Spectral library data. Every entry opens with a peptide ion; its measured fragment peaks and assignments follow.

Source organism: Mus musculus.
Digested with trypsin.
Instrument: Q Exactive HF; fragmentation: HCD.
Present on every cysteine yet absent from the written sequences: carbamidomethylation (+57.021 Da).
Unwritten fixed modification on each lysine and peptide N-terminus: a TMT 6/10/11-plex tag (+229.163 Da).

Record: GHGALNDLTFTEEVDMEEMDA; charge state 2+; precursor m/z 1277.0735
104.053[0.08] [immonium M],
138.055[1.00],
168.066[0.42],
186.076[0.18],
204.087[0.53],
219.080[0.07] [internal-DM-CO],
230.170[0.26] [tag ion],
231.098[0.08] [internal-TE],
232.141[0.25],
247.075[0.13] [internal-DM],
248.181[0.11],
259.093[0.18] [internal-EE],
261.091[0.12] [internal-ME],
290.087[0.17],
360.139[0.13] [internal-TEE],
366.140[0.18],
376.118[0.11] [internal-DME],
376.276[0.25],
390.133[0.14] [internal-MEE],
406.198[0.07],
424.251[0.18] [b2],
447.736[0.27],
481.272[0.10] [b3],
504.278[0.16],
505.160[0.18] [internal-DMEE],
507.208[0.08] [internal-FTEE],
537.259[0.16],
545.797[0.57],
552.310[0.23] [b4],
554.802[0.23],
595.302[0.08],
601.388[0.46],
604.229[0.07],
619.330[0.17] [b10-H2O++],
628.335[0.08] [b10++],
631.325[0.22],
665.395[0.22] [b5],
669.854[0.35] [b11-H2O++],
678.860[0.14] [b11++],
702.363[0.13],
734.376[0.25] [b12-H2O++],
743.382[0.16] [b12++],
779.437[0.18] [b6],
798.896[0.11] [b13-H2O++],
807.903[0.40] [b13++],
815.447[0.12],
857.439[0.07] [b14++],
894.464[0.65] [b7],
905.944[0.09] [b15-H2O++],
914.950[0.40] [b15++],
943.506[0.09],
1007.548[0.45] [b8],
1058.536[0.15],
1064.566[0.08],
1090.585[0.21] [b9-H2O],
1108.596[0.37] [b9],
1227.669[0.07] [a10],
1237.655[0.10] [b10-H2O],
1255.666[0.26] [b10],
1338.703[0.07] [b11-H2O],
1339.708[0.07] [b11-H2O isotope],
1356.715[0.07] [b11],
1485.757[0.09] [b12],
1614.799[0.10] [b13]
Estimated probability: 99%